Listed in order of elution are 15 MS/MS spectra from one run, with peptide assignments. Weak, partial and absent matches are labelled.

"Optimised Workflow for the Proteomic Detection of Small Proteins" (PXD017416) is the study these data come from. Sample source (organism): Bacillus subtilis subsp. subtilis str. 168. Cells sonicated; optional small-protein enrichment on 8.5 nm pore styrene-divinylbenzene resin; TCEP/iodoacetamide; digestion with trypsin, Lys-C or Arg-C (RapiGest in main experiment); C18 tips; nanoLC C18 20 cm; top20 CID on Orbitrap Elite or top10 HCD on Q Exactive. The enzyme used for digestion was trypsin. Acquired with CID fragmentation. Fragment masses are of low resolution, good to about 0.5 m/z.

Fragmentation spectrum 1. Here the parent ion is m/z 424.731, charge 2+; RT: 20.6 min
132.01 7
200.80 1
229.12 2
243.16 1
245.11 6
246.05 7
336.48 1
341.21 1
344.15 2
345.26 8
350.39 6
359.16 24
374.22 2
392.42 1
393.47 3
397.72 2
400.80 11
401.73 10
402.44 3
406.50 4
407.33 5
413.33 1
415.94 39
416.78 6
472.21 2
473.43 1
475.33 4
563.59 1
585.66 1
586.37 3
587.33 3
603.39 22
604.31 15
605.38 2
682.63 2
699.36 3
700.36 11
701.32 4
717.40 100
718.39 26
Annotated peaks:
132.01: y1
245.11: y2
603.39: y5
717.40: y6
246.05: b2
604.31: b5
359.16: y6^2 or b6^2
700.36: b6-NH3 or y6-NH3
415.94: prec-H2O^2
605.38: b5 M+1
718.39: y6 M+1
Suggested sequence: MNKTELI
Reliability: 95%
Mods: none; Residues whose order the peaks leave open: K3-E5

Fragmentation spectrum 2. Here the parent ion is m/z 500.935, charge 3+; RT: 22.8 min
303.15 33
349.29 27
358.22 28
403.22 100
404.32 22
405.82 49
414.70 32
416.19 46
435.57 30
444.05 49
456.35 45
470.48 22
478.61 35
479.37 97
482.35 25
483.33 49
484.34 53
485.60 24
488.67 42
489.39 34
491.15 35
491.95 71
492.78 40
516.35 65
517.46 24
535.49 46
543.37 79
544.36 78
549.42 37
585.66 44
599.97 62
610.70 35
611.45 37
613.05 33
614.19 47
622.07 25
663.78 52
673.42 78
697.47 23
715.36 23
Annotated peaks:
303.15: y2
416.19: y3
673.42: y5
715.36: b6
358.22: b6^2
414.70: b7^2
479.37: b8^2
543.37: b9^2
599.97: b10^2
663.78: b11^2
349.29: b6-H2O^2
470.48: b8-H2O^2
614.19: b5 or y10^2
Suggested sequence: HHPEITLEQIQR
Reliability: 99%
Mods: none; Protein: S-adenosylmethionine synthase (metK, P54419); Residues whose order the peaks leave open: H1-T6

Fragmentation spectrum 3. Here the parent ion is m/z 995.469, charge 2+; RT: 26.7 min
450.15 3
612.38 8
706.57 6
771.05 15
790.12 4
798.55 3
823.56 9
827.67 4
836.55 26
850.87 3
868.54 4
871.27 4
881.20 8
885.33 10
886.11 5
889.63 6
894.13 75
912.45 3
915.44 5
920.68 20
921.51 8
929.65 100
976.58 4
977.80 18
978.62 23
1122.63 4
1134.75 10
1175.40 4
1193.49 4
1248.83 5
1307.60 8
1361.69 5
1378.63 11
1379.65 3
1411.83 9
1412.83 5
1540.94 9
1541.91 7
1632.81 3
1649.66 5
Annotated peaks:
450.15: y4
1122.63: y9
1193.49: y10
1307.60: y11
1378.63: y12
1649.66: y15
889.63: y16^2
612.38: b6
868.54: b9
1134.75: b11
1248.83: b12
1411.83: b13
706.57: b13^2
1540.94: b14
771.05: b14^2
836.55: b15^2
894.13: b16^2
929.65: b17^2
976.58: y8-NH3
1175.40: y10-H2O
1361.69: y12-NH3
1632.81: y15-NH3
920.68: b17-H2O^2
1379.65: y12 M+1
1412.83: b13 M+1
1541.91: b14 M+1
Suggested sequence: VLKSAIANAEHNYEMDAN
Reliability: 99%
Mods: none; Protein: Large ribosomal subunit protein uL22 (rplV, P42060); Residues whose order the peaks leave open: V1-L2, S4-I6, E10-H11

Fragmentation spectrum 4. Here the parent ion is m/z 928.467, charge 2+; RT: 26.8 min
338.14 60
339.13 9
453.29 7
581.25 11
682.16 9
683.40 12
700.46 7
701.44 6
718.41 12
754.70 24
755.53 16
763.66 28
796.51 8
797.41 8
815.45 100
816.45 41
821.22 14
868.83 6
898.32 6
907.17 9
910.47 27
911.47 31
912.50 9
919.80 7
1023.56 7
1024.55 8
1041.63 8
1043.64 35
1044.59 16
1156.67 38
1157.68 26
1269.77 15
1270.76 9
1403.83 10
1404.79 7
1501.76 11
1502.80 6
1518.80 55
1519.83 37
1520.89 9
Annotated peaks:
338.14: y2
453.29: y3
581.25: y4
718.41: y5
815.45: y6
1043.64: y8
1156.67: y9
1269.77: y10
763.66: y12^2
821.22: y13^2
1041.63: b9
1403.83: b12
1518.80: b13
797.41: y6-H2O
754.70: y12-H2O^2
683.40: b6-NH3
796.51: b7-NH3
910.47: b8-H2O
1023.56: b9-H2O
1024.55: b9-NH3
1501.76: b13-NH3
911.47: b8-NH3 or y7-NH3
816.45: y6 M+1
1044.59: y8 M+1
1157.68: y9 M+1
1270.76: y10 M+1
1404.79: b12 M+1
1502.80: b13-NH3 M+1
1519.83: b13 M+1
Suggested sequence: TNDQQILDLPHKDYR
Reliability: 99%
Mods: none; Protein: Glyceraldehyde-3-phosphate dehydrogenase 1 (gapA, P09124); Residues whose order the peaks leave open: T1-N2, D8-L9, Y14-R15

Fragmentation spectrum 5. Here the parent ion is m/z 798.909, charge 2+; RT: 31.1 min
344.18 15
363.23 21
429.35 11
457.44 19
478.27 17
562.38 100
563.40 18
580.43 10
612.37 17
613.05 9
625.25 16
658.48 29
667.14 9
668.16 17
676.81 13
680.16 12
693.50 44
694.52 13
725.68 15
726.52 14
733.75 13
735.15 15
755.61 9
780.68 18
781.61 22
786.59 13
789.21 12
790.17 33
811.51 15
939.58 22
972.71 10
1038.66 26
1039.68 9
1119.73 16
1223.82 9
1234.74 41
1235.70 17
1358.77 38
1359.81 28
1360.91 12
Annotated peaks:
363.23: y3
478.27: y4
625.25: y5
811.51: y6
939.58: y7
1038.66: y8
1223.82: y10
612.37: y10^2
733.75: y12^2
658.48: b6
786.59: b7
972.71: b8
1119.73: b9
1234.74: b10
790.17: prec-H2O^2
1039.68: y8 M+1
1235.70: b10 M+1
Suggested sequence: MLEGKVKWFN(deam)SEK
Reliability: 99%
Mods: deamidation on N10; Protein: Cold shock protein CspB (cspB, P32081); Residues whose order the peaks leave open: L2-E3, G4-K5, S11-K13

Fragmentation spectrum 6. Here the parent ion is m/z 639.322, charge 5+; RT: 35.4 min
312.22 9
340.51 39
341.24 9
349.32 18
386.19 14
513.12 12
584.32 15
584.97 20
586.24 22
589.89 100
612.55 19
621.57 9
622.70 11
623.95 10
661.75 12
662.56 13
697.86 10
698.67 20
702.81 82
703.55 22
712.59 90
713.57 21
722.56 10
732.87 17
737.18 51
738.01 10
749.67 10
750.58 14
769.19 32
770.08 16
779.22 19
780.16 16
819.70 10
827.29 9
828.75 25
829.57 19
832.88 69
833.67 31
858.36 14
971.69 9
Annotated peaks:
312.22: y2
349.32: y5^2
612.55: y10^2
712.59: y12^2
769.19: y13^2
513.12: y13^3
698.67: y18^3
386.19: b3
858.36: b7
828.75: b14^2
732.87: b19^3
832.88: b22^3
779.22: b13^2 or y20^3
Suggested sequence: TFHPDMEIKVEDNVLTVARPSDQKEHR as its M+1 isotope
Reliability: 50%
Other candidates: TFHPDMEIKVEDN(deam)VLTVARPSDQKEHR (25%); TFHPDMEIKVEDNVLTVARPSDQ(deam)KEHR (5%); anything else (20%)

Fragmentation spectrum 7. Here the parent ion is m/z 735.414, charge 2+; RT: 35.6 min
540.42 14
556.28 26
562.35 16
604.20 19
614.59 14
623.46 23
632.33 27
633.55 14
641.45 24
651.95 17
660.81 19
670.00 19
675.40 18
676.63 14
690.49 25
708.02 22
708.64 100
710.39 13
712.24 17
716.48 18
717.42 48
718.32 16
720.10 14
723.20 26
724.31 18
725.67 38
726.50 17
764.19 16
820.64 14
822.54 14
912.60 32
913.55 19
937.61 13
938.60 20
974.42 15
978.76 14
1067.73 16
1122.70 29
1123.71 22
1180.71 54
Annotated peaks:
641.45: b7
938.60: b10
1067.73: b11
1180.71: b12
623.46: b7-H2O
822.54: b9-NH3
Suggested sequence: VKTAGPSTPVEITGL
Reliability: 50%
Other candidates: anything else (50%)

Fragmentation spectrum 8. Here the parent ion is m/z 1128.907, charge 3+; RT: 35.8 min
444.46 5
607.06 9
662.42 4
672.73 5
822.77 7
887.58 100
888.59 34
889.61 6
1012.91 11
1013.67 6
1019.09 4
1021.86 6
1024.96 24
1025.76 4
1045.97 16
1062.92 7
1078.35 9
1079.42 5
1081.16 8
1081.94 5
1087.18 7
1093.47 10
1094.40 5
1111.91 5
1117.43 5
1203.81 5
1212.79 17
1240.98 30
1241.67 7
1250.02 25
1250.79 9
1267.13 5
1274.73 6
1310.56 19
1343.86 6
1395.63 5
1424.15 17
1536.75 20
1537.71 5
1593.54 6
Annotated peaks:
662.42: y6
887.58: y8
444.46: y8^2
1212.79: y11
607.06: y11^2
1343.86: y12
672.73: y12^2
1045.97: y19^2
1081.16: y20^2
1267.13: y23^2
1310.56: y24^2
1395.63: y26^2
1424.15: y27^2
1536.75: y29^2
1024.96: y29^3
1593.54: y30^2
1062.92: y30^3
1021.86: b20^2
1087.18: b21^2
1250.02: b24^2
1012.91: b20-H2O^2
1078.35: b21-H2O^2
1240.98: b24-H2O^2
888.59: y8 M+1
Suggested sequence: QANPQGGISNQEAPIHVSNVMPLDPKTGEVTR
Reliability: 90%
Mods: none; Protein: Large ribosomal subunit protein uL24 (rplX, P0CI78); Residues whose order the peaks leave open: Q1-A2, P4-Q5, G7-I8, N10-E12, P14-V20, P22-D24, P25-K26, T27-R32

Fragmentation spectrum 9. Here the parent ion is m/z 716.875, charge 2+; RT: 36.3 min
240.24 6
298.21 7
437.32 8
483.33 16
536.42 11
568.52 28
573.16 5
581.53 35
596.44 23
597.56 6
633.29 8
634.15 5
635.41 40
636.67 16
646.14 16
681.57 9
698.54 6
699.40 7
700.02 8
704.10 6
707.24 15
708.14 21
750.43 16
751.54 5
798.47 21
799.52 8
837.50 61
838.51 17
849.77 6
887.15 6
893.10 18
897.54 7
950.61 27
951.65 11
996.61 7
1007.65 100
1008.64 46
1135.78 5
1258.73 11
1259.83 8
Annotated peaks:
437.32: y3
536.42: y4
635.41: y5
750.43: y6
837.50: y7
950.61: y8
1007.65: y9
1135.78: y10
568.52: y10^2
633.29: y11^2
298.21: b3
483.33: b5
596.44: b6
798.47: b8
897.54: b9
996.61: b10
1258.73: b12
708.14: prec-H2O^2
597.56: b6 M+1
751.54: y6 M+1
799.52: b8 M+1
838.51: y7 M+1
951.65: y8 M+1
1008.64: y9 M+1
1259.83: b12 M+1
Suggested sequence: (+26)-AAEKGISDVVFDR
Reliability: 60%
Other candidates: anything else (40%)

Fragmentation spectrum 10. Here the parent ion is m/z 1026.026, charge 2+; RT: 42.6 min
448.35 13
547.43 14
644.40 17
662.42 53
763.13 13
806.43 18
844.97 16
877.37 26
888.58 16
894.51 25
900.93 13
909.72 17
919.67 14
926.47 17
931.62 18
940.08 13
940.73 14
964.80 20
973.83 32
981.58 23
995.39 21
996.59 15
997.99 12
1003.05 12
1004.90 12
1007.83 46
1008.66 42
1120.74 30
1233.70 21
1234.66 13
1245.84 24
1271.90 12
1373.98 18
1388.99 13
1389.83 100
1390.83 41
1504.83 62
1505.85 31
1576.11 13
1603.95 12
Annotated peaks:
806.43: y7
919.67: y8
1120.74: y10
1233.70: y11
1389.83: y13
1504.83: y14
1603.95: y15
940.08: y17^2
448.35: b4
547.43: b5
662.42: b6
931.62: b9
1245.84: b12
1373.98: b13
909.72: b17^2
973.83: b18^2
981.58: y18-H2O^2
644.40: b6-H2O
1234.66: y11 M+1
1390.83: y13 M+1
1505.85: y14 M+1
Suggested sequence: ATKFVN(deam)GVLSNIKSDIEQS
Reliability: 98%
Mods: deamidation on N6; Protein: Transcription antitermination protein NusB (nusB, P54520); Residues whose order the peaks leave open: A1-T2, K3-F4, G7-V8, S10-N11, S14-E17

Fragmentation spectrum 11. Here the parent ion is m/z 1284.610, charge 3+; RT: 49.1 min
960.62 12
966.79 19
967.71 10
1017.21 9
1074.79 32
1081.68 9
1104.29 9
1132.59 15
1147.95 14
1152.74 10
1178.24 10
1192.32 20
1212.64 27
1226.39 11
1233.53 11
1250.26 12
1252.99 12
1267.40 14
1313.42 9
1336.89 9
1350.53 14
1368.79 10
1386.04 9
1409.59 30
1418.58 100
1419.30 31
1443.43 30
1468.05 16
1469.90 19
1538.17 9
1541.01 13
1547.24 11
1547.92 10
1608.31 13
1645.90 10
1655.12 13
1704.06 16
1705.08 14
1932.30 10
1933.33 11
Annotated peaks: nothing assigned
Suggested sequence: not identified

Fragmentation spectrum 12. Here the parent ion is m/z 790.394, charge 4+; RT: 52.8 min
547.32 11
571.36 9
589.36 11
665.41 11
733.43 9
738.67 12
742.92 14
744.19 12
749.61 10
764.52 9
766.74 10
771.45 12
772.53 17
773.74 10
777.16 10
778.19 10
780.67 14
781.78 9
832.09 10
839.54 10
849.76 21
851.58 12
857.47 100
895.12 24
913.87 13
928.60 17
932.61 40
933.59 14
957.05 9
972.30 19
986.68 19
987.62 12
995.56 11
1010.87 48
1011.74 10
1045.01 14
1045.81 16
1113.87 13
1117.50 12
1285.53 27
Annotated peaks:
665.41: y5
764.52: y6
932.61: y8
749.61: y13^2
849.76: y15^2
1285.53: y22^2
857.47: y22^3
895.12: y23^3
1010.87: y26^3
589.36: b5
928.60: b8
766.74: b13^2
1045.01: b18^2
1113.87: b19^2
832.09: b22^3
995.56: b26^3
571.36: b5-H2O
933.59: y8 M+1
Suggested sequence: KDMTIPELFQEKAELLSDHPAVVFEDR as its M+1 isotope
Reliability: 65%
Other candidates: KDMTIPELFQ(deam)EKAELLSDHPAVVFEDR (15%); anything else (20%)
The extra dalton could be deamidation or an isotope peak.

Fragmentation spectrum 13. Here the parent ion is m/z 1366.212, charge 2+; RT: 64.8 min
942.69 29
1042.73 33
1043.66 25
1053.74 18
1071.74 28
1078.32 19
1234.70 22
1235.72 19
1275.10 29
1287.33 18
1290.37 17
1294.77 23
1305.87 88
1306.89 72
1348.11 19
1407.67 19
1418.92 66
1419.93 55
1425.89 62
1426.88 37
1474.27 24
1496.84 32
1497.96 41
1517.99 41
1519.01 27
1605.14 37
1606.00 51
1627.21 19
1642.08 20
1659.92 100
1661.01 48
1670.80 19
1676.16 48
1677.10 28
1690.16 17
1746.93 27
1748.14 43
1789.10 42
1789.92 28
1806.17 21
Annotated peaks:
942.69: y9
1071.74: y10
1234.70: y11
1305.87: y12
1418.92: y13
1517.99: y14
1605.14: y15
1676.16: y16
1746.93: y17
1425.89: b15
1496.84: b16
1659.92: b17
1789.10: b18
1053.74: y10-H2O
1294.77: b14-H2O
1642.08: b17-H2O
1235.72: y11 M+1
1306.89: y12 M+1
1419.93: y13 M+1
1426.88: b15 M+1
1519.01: y14 M+1
1661.01: b17 M+1
1677.10: y16 M+1
1789.92: b18 M+1
Suggested sequence: GLAGLSEEQVAASVIAYEPIWAIGTGK as its M+1 isotope
Reliability: 90%
Mods: none; Protein: Triosephosphate isomerase (tpiA, P27876); Residues whose order the peaks leave open: G1-V10, P19-K27

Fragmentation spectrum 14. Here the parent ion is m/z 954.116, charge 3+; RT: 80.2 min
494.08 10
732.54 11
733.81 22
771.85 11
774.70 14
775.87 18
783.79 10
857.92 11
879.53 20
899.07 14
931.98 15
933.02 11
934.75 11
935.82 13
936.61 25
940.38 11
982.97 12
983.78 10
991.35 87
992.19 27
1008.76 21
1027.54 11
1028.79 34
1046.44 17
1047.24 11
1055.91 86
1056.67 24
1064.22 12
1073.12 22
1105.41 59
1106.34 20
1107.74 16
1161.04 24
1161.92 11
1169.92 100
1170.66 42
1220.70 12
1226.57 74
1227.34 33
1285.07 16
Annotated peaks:
1220.70: y11
733.81: y13^2
783.79: y14^2
991.35: y18^2
1055.91: y19^2
1105.41: y20^2
1169.92: y21^2
1226.57: y22^2
879.53: b8
732.54: b7-H2O
936.61: y9 or b9
Suggested sequence: GFGFIEVEGQ(deam)DDVFVHFSAIQGEGFK
Reliability: 45%
Other candidates: GFGFIEVEGQDDVFVHFSAIQ(deam)GEGFK (10%); GFGFIEVEGQDDVFVHFSAIQGEGFK as its M+1 isotope (5%); anything else (40%)

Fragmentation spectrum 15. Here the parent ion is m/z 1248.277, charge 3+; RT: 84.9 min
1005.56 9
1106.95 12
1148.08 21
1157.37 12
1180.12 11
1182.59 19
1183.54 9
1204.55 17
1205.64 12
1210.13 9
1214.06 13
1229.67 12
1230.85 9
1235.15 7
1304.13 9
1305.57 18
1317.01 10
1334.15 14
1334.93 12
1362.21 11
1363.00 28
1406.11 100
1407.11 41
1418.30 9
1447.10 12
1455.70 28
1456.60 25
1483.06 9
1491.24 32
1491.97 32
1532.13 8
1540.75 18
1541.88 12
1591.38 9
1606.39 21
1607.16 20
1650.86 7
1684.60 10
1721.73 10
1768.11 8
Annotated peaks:
1204.55: y12
1768.11: y17
1182.59: y22^2
1334.15: y25^2
1363.00: y26^2
1406.11: y27^2
1455.70: y28^2
1491.24: y29^2
1540.75: y30^2
1606.39: y31^2
1721.73: y33^2
1591.38: b31^2
1684.60: b33^2
1305.57: y24^2 or b25^2
1205.64: y12 M+1
Suggested sequence: DGQTEMVAVSGGFVEVRPDHVTILAQ(deam)AAETAEGIDK as its M+1 isotope
Reliability: 50%
Other candidates: DGQ(deam)TEMVAVSGGFVEVRPDHVTILAQ(deam)AAETAEGIDK (35%); anything else (15%)
The extra dalton could be deamidation or an isotope peak.
Protein: ATP synthase epsilon chain (atpC, P37812)